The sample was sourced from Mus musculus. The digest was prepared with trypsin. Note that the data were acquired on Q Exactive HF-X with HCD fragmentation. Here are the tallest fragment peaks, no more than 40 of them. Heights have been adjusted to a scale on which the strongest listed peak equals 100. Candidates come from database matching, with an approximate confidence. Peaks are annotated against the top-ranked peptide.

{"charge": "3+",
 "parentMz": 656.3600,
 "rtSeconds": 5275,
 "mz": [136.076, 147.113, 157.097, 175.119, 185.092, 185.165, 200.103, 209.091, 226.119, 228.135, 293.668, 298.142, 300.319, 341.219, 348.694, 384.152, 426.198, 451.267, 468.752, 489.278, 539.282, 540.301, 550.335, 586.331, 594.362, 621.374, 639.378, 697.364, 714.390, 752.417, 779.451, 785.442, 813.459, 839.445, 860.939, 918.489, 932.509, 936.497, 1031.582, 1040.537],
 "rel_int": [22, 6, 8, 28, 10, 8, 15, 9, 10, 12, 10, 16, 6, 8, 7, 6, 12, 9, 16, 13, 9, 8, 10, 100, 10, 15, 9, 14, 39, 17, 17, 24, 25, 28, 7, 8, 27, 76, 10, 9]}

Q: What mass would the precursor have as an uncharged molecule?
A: With 1.00728 as the proton mass, (m/z − 1.00728) × 3 = 1966.058 Da.

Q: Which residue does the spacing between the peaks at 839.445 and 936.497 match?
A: Between the peaks lies a gap of 97.052, matching proline (P), for which the residue mass is 97.053.

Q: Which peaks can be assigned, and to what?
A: 936.497 y8; 175.119 y1; 839.445 y7; 932.509 b8; 785.442 b7; 136.076 Y immonium; 752.417 y6; 468.752 y8²⁺; 621.374 y5; 1031.582 b9; 550.335 y4; 185.092 internal PS; 226.119 b2-H2O; 451.267 y3; 157.097 internal PS-CO; 918.489 y8-H2O

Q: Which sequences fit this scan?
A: KDVLLTDFVPSMAVYIR
Estimated confidence: secure, 99%

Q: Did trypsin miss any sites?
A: 1, C-terminal to K1.

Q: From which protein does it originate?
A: Dehydrogenase/reductase SDR family member 7B (Dhrs7b, Q99J47), residues 283 to 299.